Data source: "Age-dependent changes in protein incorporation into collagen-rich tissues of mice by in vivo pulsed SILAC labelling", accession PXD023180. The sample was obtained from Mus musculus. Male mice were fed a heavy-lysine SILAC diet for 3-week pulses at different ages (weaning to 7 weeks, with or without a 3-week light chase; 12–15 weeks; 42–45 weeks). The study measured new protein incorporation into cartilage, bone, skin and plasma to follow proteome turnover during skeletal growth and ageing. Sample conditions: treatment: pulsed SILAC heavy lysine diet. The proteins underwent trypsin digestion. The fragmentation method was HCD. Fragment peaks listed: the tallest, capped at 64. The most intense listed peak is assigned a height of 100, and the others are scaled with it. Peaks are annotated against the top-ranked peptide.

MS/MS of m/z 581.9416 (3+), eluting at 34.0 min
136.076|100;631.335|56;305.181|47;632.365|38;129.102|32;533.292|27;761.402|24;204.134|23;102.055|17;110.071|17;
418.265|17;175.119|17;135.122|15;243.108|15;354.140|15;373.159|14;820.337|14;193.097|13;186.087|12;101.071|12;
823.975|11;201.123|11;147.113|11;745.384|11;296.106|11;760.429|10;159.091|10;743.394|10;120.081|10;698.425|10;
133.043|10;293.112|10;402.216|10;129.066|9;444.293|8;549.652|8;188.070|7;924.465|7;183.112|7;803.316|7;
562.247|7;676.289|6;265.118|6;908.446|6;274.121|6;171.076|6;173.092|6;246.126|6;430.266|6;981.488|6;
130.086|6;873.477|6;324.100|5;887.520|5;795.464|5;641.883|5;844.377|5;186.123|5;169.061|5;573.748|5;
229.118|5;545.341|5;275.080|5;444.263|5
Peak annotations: 147.113 = y1 +K | 204.134 = y2 +G | 305.181 = y3 +T | 418.265 = y4 +I | 533.292 = y5 +D | 632.365 = y6 +V | 761.402 = y7 +E | 924.465 = y8 +Y | 981.488 = y9 +G | 402.216 = b3 +KC(cam)I | 562.247 = b4 +C(cam) | 676.289 = b5 +N | 820.337 = b7 +SG | 129.102 = y1-H2O | 130.086 = y1-NH3 | 186.123 = y2-H2O | 201.123 = y4-NH3 2+ | 743.394 = y7-H2O | 193.097 = b3-NH3 2+ | 373.159 = b6-H2O 2+ | 803.316 = b7-NH3 | 229.118 = int EV | 246.126 = int C(cam)I-CO | 265.118 = int YE-CO | 274.121 = int C(cam)I | 275.080 = int C(cam)N | 293.112 = int YE | 102.055 = immonium E | 133.043 = immonium C(cam) | 136.076 = immonium Y
Proposed sequence: KC(cam)IC(cam)NSGYEVDITGK
Probability correct: 99%
Modified residues: carbamidomethylation on C2 and carbamidomethylation on C4
Calculated monoisotopic mass: 1742.7968 Da
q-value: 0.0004
Protein: Fibrillin-1 (Fbn1, Q61554)
Location: 749-763
Neutral mass: 1742.803 Da
Termini: one end was not made by the enzyme